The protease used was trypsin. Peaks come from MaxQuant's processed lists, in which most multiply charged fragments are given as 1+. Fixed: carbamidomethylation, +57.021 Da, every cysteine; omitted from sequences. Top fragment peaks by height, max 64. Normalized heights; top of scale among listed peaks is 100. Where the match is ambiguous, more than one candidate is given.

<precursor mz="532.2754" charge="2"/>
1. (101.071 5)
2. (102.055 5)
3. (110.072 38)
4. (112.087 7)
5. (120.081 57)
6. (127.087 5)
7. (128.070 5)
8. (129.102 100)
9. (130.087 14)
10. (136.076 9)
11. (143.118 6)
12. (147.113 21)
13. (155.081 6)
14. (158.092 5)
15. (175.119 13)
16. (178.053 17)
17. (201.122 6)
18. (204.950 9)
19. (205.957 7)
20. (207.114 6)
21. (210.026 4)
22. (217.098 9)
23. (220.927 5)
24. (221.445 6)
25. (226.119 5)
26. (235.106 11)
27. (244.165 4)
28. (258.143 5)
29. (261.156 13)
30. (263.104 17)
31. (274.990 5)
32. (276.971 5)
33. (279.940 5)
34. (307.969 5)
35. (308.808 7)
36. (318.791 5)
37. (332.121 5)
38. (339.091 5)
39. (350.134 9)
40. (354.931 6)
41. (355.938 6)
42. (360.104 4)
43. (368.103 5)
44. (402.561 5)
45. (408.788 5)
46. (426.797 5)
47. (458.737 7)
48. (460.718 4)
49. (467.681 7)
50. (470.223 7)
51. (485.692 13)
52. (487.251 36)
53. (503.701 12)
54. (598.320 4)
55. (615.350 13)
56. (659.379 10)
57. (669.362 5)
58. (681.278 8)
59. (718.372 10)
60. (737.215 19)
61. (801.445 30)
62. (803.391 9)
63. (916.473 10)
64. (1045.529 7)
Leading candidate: FDSVKPENK
Confidence in the match: high
Competing matches: none
Modifications: none; Calculated monoisotopic mass: 1062.5346 Da; Precursor error: +1.6 ppm; Matched intensity: 51%; Bonds covered: 7 of 8; Observed mass: 1062.536 Da; Stretches of unproven order: P6-E7
Explained peaks:
- y1 +K, 147.113
- y2 +N, 261.156
- y4 +PE, 487.251
- y5 +K, 615.350
- y7 +SV, 801.445
- y8 +D, 916.473
- y8 2+, 458.737
- b2 +FD, 263.104
- b3 +S, 350.134
- b7, 803.391
- y1-H2O, 129.102
- y1-NH3, 130.087
- y4-NH3, 470.223
- y5-NH3, 598.320
- b3-H2O, 332.121
- a2, 235.106
- imm(E), 102.055
- imm(F), 120.081